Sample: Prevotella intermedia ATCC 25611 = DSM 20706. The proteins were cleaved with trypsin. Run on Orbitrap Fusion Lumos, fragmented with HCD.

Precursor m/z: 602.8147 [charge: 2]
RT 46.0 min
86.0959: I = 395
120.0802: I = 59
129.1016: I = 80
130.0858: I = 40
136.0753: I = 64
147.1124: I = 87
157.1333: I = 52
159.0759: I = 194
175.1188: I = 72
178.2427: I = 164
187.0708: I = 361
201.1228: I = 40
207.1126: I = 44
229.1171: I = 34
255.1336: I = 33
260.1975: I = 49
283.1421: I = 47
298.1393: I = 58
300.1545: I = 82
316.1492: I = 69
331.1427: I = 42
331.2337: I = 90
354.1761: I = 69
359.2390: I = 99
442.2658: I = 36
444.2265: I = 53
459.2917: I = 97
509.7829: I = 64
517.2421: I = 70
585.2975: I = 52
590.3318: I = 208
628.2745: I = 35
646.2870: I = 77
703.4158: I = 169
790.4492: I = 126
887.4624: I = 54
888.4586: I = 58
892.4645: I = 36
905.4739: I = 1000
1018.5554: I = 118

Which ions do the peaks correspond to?
y1 +K 147.1124 | y2 +I 260.1975 | y3 +A 331.2337 | y4 +Q 459.2917 | y5 +M 590.3318 | y6 +I 703.4158 | y7 +S 790.4492 | y8 +D 905.4739 | y9 +L 1018.5554 | y9^2 509.7829 | b2 +DA 187.0708 | b3 +L 300.1545 | y1-18 129.1016 | y1-17 130.0858 | y4-17 442.2658 | y8-18 887.4624 | a2 159.0759 | int. SI 201.1228 | int. LD 229.1171 | int. LDS-18 298.1393 | int. LDS 316.1492 | int. MQA 331.1427 | int. IMQA 444.2265 | imm L/I 86.0959 | y8-18 13C 888.4586

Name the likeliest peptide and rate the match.
#1 DALDSIMQAIK, 99%

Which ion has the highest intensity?
The ion y8 gives the peak at m/z 905.4739; it corresponds to the last 8 residues (DSIMQAIK), charge 1+.

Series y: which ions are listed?
y1, y2, y3, y4, y5, y6, y7, y8 and y9.

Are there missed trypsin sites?
No missed sites.